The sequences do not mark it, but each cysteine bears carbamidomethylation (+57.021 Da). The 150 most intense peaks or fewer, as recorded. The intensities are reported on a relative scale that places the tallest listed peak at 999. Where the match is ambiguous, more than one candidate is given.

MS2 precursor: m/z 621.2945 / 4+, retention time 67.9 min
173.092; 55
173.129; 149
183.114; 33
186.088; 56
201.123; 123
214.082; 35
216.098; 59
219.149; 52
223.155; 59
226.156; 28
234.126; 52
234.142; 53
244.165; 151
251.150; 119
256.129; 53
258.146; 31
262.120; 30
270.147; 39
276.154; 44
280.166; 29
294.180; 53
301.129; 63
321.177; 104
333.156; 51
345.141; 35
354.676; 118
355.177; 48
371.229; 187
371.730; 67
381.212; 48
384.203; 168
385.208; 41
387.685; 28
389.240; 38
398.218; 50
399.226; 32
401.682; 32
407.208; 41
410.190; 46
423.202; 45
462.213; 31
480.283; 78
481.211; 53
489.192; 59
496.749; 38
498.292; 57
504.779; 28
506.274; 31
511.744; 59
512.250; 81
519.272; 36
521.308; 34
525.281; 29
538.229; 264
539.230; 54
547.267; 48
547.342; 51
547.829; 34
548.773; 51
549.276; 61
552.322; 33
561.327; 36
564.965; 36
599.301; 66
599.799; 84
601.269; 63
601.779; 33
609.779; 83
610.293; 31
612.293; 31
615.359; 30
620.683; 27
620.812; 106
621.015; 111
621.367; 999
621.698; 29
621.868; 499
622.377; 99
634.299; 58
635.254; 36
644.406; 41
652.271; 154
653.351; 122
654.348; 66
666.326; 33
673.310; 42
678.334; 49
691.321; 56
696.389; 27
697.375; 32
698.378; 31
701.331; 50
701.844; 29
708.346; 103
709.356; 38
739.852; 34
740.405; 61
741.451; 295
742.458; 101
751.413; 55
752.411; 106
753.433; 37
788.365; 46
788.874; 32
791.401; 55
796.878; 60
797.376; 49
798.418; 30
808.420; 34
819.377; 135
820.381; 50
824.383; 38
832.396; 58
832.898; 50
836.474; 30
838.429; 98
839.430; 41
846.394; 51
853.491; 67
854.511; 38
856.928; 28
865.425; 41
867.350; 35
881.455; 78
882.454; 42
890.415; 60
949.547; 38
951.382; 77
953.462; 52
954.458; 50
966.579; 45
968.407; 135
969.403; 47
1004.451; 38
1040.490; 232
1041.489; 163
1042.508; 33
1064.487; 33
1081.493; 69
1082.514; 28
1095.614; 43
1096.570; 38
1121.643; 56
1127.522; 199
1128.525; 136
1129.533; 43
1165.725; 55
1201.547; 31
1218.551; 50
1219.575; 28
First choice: FVHYSGQANFIHITNTNGCSSK (99%)
Modified residues: only the fixed ones
Molecular formula: C108H160N32O34S
Precursor error: -0.3 ppm
Share of listed intensity explained: 25%
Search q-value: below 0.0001
Order not shown by the fragments: F1-H3, S21-K22
Fragment ions: 219.149 [a_2], 234.142 [y_2], 321.177 [y_3], 333.156 [internal ANF], 384.203 [b_3], 385.208 [b_3 isotope], 398.218 [internal FIH], 401.682 [b_7-NH3^2], 410.190 [b_7^2], 481.211 [y_4], 519.272 [a_4], 538.229 [y_5], 539.230 [y_5 isotope], 547.267 [b_4], 601.269 [y_11-NH3^2], 609.779 [y_11^2], 634.299 [b_5], 635.254 [y_6-NH3], 652.271 [y_6], 666.326 [y_12^2], 673.310 [b_6-H2O], 691.321 [b_6], 701.331 [b_12^2], 739.852 [y_13^2], 788.365 [y_14-NH3^2], 796.878 [y_14^2], 797.376 [y_14^2 isotope], 819.377 [b_7], 820.381 [b_7 isotope], 832.396 [y_15^2], 832.898 [y_15^2 isotope], 865.425 [b_15^2], 867.350 [y_8], 890.415 [b_8], 951.382 [y_9-NH3], 968.407 [y_9], 969.403 [y_9 isotope], 1004.451 [b_9], 1081.493 [y_10], 1218.551 [y_11]

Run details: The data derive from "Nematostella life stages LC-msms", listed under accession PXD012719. Sample: Nematostella vectensis. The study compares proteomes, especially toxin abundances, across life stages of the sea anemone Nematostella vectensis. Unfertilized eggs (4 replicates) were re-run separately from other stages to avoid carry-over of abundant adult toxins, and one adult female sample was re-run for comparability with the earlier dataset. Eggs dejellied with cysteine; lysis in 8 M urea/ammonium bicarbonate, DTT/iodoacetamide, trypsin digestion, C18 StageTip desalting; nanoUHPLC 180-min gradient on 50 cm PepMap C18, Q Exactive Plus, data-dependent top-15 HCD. enzyme=trypsin. Dissociation method: HCD.